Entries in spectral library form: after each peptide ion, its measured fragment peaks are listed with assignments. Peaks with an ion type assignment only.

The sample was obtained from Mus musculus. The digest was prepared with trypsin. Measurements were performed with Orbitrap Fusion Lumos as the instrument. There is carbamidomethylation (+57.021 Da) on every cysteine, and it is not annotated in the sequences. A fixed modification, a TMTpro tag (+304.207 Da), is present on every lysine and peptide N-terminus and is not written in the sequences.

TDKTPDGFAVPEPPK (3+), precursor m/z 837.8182
227.103=9 internal-PE
305.218=19 intact tag
323.218=33 y3++
451.323=42 y1+
521.291=12 b2+
548.376=39 y2+
633.865=19 b6++
645.428=100 y3+
735.918=19 b8++
771.431=34 b9++
Reliability: secure, 99%